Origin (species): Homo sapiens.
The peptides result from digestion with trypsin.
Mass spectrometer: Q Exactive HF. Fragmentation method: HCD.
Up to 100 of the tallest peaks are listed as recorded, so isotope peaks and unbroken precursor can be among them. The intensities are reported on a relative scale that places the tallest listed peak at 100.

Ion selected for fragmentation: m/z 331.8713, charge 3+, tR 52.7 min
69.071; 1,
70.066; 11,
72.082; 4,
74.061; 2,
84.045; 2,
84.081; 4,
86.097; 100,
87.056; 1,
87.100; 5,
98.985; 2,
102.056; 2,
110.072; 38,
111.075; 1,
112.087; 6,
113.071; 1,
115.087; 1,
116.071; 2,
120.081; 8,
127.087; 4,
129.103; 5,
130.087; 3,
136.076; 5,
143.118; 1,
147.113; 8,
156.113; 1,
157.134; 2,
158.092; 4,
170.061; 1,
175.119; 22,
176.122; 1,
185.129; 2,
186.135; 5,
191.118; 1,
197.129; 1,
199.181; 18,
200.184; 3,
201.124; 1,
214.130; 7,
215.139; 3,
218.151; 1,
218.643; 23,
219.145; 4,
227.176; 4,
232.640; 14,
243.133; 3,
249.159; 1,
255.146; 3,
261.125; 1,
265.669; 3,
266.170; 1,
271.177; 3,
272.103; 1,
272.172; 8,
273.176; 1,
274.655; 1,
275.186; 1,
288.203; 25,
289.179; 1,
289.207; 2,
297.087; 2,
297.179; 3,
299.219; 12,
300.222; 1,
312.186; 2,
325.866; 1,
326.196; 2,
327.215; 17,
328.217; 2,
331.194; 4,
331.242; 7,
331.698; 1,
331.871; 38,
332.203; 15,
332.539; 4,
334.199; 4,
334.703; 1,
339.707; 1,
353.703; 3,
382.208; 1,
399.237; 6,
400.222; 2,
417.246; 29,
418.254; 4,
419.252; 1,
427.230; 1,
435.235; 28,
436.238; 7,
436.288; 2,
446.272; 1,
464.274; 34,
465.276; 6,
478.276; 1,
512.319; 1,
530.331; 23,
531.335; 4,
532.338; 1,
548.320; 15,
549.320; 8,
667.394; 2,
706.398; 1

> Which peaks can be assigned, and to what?
175.12 → y1
288.20 → y2
417.25 → y3
530.33 → y4
265.67 → y4^2+
667.39 → y5
334.20 → y5^2+
214.13 → b1
327.22 → b2
464.27 → b3
232.64 → b3^2+
289.18 → b4^2+
706.40 → b5
353.70 → b5^2+
158.09 → y1-NH3
271.18 → y2-NH3
399.24 → y3-H2O
400.22 → y3-NH3
512.32 → y4-H2O
186.14 → a1
299.22 → a2
325.87 → precursor-H2O^3+
326.20 → precursor-NH3^3+
331.87 → precursor^3+
215.14 → internal-LE-CO
243.13 → internal-LE
84.05 → Imm-E-H2O
86.10 → Imm-L/I
102.06 → Imm-E
110.07 → Imm-H
112.09 → Imm-R-NH3
87.10 → Imm-L/I 13C
111.08 → Imm-H 13C
176.12 → y1 13C
266.17 → y4^2+ 13C
289.21 → y2 13C
300.22 → a2 13C
328.22 → b2 13C
332.20 → precursor^3+ 13C
332.54 → precursor^3+ 13C2
334.70 → y5^2+ 13C
465.28 → b3 13C
531.34 → y4 13C
532.34 → y4 13C2

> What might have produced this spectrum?
[+57.0215]-RIHLELR
Match confidence: fairly confident
Not ruled out: none close

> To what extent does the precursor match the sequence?
The computed m/z is 331.8699; the error is therefore +4.1 ppm.